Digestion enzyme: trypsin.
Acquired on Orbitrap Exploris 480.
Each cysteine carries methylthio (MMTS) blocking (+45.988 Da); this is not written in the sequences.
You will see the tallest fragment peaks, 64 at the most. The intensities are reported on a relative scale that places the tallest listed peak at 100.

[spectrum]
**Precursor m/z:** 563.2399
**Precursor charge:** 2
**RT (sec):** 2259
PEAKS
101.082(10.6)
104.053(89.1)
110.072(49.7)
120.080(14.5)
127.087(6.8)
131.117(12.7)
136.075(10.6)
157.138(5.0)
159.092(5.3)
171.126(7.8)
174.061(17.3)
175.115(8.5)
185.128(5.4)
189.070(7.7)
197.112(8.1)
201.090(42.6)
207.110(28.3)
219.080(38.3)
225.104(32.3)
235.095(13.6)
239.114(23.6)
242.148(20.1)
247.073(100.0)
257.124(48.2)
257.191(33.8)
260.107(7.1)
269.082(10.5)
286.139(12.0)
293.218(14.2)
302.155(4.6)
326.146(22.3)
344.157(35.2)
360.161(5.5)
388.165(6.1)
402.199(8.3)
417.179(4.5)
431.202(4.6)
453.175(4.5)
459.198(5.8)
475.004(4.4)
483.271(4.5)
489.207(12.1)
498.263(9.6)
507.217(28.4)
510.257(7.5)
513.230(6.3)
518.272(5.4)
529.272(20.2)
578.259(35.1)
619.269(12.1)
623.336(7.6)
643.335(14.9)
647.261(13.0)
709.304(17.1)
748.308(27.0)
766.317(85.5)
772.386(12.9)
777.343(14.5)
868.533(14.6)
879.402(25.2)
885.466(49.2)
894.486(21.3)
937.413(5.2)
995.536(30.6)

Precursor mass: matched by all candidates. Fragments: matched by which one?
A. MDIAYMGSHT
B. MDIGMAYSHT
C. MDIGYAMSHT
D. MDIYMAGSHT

Choose B, MDIGMAYSHT. Number of matched b and y ions: 7 for A, 11 for B, 8 for C and 6 for D.

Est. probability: 0.99
Fragment ions:
imm M 104.053
imm H 110.072
imm Y 136.075
int(GM) 189.070
a2 219.080
y2-H2O 239.114
b2 247.073
y2 257.124
int(GMA) 260.107
int(DIG) 286.139
int(IGM) 302.155
y3-H2O 326.146
y3 344.157
b3 360.161
b4 417.179
y8-H2O²⁺ 431.202
int(AYSH) 459.198
y4-H2O 489.207
y4 507.217
y5 578.259
b6 619.269
y6 709.304
y7-H2O 748.308
y7 766.317
y8 879.402